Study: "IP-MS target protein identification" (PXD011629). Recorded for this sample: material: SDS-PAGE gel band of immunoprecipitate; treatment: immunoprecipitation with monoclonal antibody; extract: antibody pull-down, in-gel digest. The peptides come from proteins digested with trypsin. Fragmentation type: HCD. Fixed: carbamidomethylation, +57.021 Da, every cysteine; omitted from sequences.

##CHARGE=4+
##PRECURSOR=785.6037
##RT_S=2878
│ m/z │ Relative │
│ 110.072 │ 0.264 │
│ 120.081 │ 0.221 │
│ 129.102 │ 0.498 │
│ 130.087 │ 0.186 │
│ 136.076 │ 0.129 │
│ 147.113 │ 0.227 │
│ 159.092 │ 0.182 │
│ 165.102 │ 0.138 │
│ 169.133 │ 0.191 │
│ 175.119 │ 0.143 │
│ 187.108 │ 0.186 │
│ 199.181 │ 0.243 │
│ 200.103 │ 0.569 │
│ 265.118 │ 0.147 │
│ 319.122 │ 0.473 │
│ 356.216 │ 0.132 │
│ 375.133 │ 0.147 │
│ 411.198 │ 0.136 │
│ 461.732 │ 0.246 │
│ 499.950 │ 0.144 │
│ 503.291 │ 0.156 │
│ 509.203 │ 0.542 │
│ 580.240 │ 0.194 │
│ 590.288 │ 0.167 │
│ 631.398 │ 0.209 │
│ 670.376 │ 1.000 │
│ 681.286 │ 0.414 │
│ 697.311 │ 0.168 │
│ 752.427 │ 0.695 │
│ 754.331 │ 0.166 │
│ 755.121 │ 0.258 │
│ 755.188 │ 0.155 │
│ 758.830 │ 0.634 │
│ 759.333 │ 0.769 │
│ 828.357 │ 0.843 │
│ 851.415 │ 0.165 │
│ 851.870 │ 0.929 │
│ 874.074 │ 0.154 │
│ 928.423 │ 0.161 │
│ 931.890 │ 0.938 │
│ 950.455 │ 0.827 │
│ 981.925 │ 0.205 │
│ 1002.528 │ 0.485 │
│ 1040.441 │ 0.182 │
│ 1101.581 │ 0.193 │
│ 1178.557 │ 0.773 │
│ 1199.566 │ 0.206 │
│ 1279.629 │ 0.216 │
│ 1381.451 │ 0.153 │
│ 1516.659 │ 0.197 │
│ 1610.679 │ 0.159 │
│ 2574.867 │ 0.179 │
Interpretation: AQQMHTGPVLDVCWSDDGSKVFTASCDK - 99%
Modified residues: only the fixed ones
Chemical formula: C132H203N37O46S3
Calculated mass: 3138.3845 Da
Precursor mass error: +0.4 ppm
Explained intensity: 58%
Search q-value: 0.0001
Measured neutral mass: 3138.386 Da
Order not shown by the fragments: A1-Q2, Q3-T6, P8-V9, L10-D11, S15-D17, G18-V21, S25-D27
What each peak is:
- 110.072: imm. H
- 120.081: imm. F
- 129.102: y1-H2O
- 130.087: y1-NH3
- 147.113: y1
- 159.092: imm. W
- 200.103: b2
- 375.133: int DVC
- 509.203: y4
- 580.240: y5
- 681.286: y6
- 697.311: b6
- 754.331: b7
- 758.830: y14^2
- 759.333: y14^2 M+1
- 828.357: y7
- 851.870: y15^2
- 931.890: y16^2
- 950.455: b9
- 1178.557: b11
- 1199.566: y11
- 1516.659: y14